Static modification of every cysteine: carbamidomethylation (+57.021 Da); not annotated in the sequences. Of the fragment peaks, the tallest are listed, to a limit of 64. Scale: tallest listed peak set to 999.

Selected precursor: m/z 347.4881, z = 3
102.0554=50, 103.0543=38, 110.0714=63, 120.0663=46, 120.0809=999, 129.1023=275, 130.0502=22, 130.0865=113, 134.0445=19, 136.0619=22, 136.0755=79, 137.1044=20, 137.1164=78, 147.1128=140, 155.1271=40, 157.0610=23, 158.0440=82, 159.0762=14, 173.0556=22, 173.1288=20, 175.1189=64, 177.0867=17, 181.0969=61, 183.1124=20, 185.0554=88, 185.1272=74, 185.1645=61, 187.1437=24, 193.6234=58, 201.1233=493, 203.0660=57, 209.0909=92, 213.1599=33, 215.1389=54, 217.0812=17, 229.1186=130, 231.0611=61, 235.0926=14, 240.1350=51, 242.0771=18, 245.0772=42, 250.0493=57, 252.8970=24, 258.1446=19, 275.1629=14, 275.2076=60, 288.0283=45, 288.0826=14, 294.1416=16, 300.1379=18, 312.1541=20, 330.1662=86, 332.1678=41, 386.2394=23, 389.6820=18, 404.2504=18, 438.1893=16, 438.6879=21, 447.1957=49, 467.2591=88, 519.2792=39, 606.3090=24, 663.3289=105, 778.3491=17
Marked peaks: 147.1128: y1+, 275.2076: y2+, 404.2504: y3+, 519.2792: y4+, 606.3090: y5+, 663.3289: y6+, 332.1678: y6++, 389.6820: y7++, 447.1957: y8++, 129.1023: y1-H2O+, 130.0865: y1-NH3+, 386.2394: y3-H2O+, 193.6234: y3-H2O++, 438.1893: y8-H2O++, 288.0826: internal N[Deamidated]DG, 102.0554: imm(E), 120.0809: imm(F)
Candidate sequences:
1) FN[Deamidated]DGSDEKK 99%
Modifications: deamidation on N2
Formula: C43H65N11O19
Theoretical neutral mass: 1039.4458 Da
Matched intensity: 45%
Cleavages seen: 8 of 8
Protein match: ATP synthase F(1) complex subunit alpha, mitochondrial (ATP5F1A, P25705)
Protein positions: 232-240
Species: Homo sapiens
Measured neutral mass: 1039.442 Da

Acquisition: Sampled organism(s): Homo sapiens. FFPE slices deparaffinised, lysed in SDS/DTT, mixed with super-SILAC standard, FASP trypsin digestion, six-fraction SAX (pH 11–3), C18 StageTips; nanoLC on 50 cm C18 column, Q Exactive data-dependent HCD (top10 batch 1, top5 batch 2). The sample: material: formalin-fixed paraffin-embedded tumor tissue; clinical group: diffuse large B-cell lymphoma; mixed: patient tumor and super-SILAC cell line standard; extract: tryptic peptides, strong anion exchange fractionation. Proteolytic enzyme: trypsin. The technique used to fragment the peptides was HCD.